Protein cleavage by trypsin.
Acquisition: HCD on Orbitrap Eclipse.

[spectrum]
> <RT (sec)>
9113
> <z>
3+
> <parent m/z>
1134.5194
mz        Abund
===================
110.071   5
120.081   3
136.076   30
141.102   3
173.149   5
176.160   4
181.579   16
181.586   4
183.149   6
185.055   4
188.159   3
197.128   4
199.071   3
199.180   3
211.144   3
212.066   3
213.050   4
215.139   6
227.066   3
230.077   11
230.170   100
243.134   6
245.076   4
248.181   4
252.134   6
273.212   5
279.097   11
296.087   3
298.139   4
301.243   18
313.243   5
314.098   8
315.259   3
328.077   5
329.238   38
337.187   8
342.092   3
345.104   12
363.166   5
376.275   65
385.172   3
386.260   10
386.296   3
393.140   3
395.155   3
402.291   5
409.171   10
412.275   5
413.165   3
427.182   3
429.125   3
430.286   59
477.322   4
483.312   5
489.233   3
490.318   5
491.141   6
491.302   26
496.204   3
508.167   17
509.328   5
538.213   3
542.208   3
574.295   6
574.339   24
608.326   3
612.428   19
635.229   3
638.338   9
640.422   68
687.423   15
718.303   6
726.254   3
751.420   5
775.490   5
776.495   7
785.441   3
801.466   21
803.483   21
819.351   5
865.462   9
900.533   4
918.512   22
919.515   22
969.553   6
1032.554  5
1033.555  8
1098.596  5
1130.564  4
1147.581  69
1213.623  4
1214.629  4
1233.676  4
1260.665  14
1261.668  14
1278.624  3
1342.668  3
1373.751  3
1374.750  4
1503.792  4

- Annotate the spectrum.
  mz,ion
230.170,whole tag
1147.581,b8+
640.422,b4+
376.275,y1+
430.286,b2+
329.238,b1+
136.076,Imm-Y
491.302,y2+
574.339,y3-CH4SO+
919.515,b6+ 13C
918.512,b6+
801.466,y5-CH4SO+
803.483,b5+
612.428,a4+
301.243,a1+
508.167,int YDND
687.423,y4-CH4SO+
1261.668,b9+ 13C
1260.665,b9+
345.104,int DND
230.077,int DN
279.097,int YD
638.338,y3+
865.462,y5+
1033.555,y7-H3PO4+
718.303,int PIYDND
243.134,int IE
215.139,int IE-CO
183.149,int PI-CO
402.291,a2+
775.490,a5+
751.420,y4+
412.275,b2-H2O+
1032.554,b7+
509.328,b3-H2O+
245.076,int DE
900.533,y6-CH4SO+
1374.750,b10+ 13C
1130.564,b8-NH3+
393.140,int YDN
1373.751,b10+
227.066,int DE-H2O
211.144,int PI
489.233,int PIYD

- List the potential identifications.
  [TMT6plex]-VTPIYDNDIIEIS[Phospho]DEDES[Phospho]VNLM[Oxidation]DK[TMT6plex] [very high]

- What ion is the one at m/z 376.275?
  m/z 376.275 is assigned as y1+, that is, the last residue (K), charge 1+.

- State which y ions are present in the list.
  y1, y2, y3, y4 and y5.